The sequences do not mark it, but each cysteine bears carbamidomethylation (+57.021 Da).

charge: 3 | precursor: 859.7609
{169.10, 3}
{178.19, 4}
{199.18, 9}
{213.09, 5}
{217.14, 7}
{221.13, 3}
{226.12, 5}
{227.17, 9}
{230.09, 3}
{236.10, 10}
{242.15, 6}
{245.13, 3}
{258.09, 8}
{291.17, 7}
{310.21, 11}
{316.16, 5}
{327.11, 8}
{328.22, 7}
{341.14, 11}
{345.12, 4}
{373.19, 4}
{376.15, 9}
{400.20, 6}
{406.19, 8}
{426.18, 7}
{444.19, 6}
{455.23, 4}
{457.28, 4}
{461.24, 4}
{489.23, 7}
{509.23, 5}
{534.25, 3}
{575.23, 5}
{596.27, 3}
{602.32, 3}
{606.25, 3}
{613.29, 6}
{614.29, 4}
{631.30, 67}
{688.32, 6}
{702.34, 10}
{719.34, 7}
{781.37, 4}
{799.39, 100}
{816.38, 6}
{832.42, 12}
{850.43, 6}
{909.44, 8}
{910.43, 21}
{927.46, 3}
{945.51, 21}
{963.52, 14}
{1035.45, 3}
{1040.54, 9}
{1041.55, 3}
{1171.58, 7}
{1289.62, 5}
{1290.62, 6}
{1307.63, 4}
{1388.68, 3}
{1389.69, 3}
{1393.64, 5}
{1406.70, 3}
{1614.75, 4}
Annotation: y3 +SGK 291.17; y4 +D 406.19; y5 +Q 534.25; y6 +P 631.30; y6(2+) 316.16; y7 +A 702.34; y8 +P 799.39; y8(2+) 400.20; y9 +Q 927.46; y10 +L 1040.54; y11 +M 1171.58; y15 1614.75; b2 +LL 227.17; b3 +T 328.22; b7 850.43; b8 +L 963.52; b11 +PCS 1307.63; b12 +V 1406.70; y6-H2O 613.29; y9-H2O 909.44; y9-NH3 910.43; y9-H2O(2+) 455.23; b3-H2O 310.21; b4-H2O 457.28; b7-H2O 832.42; b8-H2O 945.51; b11-H2O 1289.62; b12-H2O 1388.68; a2 199.18; int PA 169.10; int PD 213.09; int QP 226.12; int PC-CO 230.09; int LQ 242.15; int FP 245.13; int PC 258.09; int PCS-H2O 327.11; int PQD 341.14; int PCS 345.12; int MLQ 373.19; int PDY 376.15; int PCSV 444.19; int PDYL 489.23; int PAPQD 509.23; int PCSVM 575.23; int PAPQDS 596.27; int PCSVML 688.32; b11-H2O isotope 1290.62; b12-H2O isotope 1389.69
Suggested sequence: LLTFPDYLPCSVMLQPAPQDSGK 99%
Modifications: only the fixed ones
Elemental formula: C116H181N27O35S2
Monoisotopic mass: 2576.2655 Da
Intensity explained: 87%
Cleavages seen: 14 of 22
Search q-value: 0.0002
Source protein: S-arrestin (SAG, P10523)
Residues: 123-145
Protein's organism: Homo sapiens
Measured neutral mass: 2576.261 Da
Peptide ends: one end was not made by the enzyme
Order not fixed by the main ion series: F4-Y7, P9-S11, S21-K23

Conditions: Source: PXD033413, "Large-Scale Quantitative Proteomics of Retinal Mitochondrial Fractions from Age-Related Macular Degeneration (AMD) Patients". Sampled organism(s): Homo sapiens. Recorded for this sample: material: retinal pigment epithelium, organelle-enriched fraction; clinical group: early AMD (Minnesota Grading System stage 2). Protein cleavage by trypsin. The instrument was Orbitrap Fusion Lumos.